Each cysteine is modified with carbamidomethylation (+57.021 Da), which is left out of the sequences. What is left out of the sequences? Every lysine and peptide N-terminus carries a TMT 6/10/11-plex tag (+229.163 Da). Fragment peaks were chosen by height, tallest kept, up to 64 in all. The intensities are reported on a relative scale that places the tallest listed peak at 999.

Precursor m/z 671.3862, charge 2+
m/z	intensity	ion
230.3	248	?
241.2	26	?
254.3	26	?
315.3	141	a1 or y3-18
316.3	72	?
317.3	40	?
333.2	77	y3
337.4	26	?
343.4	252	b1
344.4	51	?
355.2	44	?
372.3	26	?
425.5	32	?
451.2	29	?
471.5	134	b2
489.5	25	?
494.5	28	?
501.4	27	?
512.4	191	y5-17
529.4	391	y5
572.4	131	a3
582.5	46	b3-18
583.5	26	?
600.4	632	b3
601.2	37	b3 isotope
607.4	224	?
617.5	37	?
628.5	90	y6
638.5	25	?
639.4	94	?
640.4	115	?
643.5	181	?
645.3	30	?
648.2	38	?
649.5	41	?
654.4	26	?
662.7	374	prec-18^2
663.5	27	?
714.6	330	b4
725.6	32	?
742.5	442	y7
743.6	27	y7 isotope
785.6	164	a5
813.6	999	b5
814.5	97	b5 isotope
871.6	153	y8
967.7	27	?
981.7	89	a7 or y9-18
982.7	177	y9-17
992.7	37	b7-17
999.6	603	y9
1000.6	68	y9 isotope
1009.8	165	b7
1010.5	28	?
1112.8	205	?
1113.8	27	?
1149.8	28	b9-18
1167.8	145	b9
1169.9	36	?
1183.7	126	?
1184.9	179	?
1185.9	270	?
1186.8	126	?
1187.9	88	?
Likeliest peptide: IQENVPVGTR
Certainty: 99%
Modifications: only the fixed ones
Molecular formula: C55[13C]4H101N16[15N]O18
Intensity explained: 69%
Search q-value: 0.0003
From protein: Desmocollin-2 (Dsc2, P55292)
Location: 480-489
Species: Mus musculus
Order taken from the database: P6-V7, G8-T9

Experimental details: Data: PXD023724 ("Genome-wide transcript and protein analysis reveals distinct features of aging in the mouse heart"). The sample analysed here came from Mus musculus. The proteins were cleaved with trypsin. Instrument used: Orbitrap Fusion. Fragmentation used: CID. Fragment m/z values are accurate only to about 0.5.